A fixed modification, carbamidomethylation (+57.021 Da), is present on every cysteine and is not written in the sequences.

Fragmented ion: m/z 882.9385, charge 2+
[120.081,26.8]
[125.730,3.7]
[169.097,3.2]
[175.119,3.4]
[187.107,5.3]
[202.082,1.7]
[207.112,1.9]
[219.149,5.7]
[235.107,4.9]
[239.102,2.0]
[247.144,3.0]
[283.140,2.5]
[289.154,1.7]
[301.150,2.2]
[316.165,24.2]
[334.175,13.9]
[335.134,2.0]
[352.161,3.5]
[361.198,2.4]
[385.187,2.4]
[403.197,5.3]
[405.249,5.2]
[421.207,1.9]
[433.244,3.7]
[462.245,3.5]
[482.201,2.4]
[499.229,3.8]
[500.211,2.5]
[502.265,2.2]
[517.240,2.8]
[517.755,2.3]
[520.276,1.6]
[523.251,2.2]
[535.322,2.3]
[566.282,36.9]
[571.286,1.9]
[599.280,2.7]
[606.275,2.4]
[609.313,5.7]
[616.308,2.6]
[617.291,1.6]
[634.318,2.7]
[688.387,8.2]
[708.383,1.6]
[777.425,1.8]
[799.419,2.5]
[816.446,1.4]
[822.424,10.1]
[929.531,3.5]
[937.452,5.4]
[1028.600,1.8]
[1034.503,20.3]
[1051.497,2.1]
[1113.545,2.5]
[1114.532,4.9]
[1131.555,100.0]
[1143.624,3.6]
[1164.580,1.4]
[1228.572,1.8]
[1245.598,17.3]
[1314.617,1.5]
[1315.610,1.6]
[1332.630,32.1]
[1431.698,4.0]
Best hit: VSFVSNPPDNVFTWR [0.99]
Precursor mass error: -0.4 ppm
Intensity explained: 85%
Precursor neutral mass: 1763.862 Da
Stretches of unproven order: V1-S2
Peak annotations: 120.081 immonium F, 169.097 b2-H2O, 175.119 y1, 187.107 b2, 202.082 internal SN, 207.112 internal SF-CO, 219.149 internal FV-CO, 235.107 internal SF, 247.144 internal FV, 283.140 internal VSN-H2O, 301.150 internal VSN, 316.165 b3-H2O, 334.175 b3, 361.198 y2, 405.249 a4, 421.207 internal SFVS, 433.244 b4, 462.245 y3, 502.265 b5-H2O, 517.755 y8(2+), 520.276 b5, 523.251 internal PPDNV, 566.282 y9(2+), 609.313 y4, 616.308 b6-H2O, 617.291 b6-NH3, 634.318 b6, 708.383 y5, 822.424 y6, 937.452 y7, 1034.503 y8, 1113.545 y9-H2O, 1114.532 y9-NH3, 1131.555 y9, 1228.572 y10-NH3, 1245.598 y10, 1314.617 y11-H2O, 1315.610 y11-NH3, 1332.630 y11, 1431.698 y12

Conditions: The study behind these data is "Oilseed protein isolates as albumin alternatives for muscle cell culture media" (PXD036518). The peptides result from digestion with trypsin. The measurements used Orbitrap Exploris 480 as the mass spectrometer and HCD for fragmentation.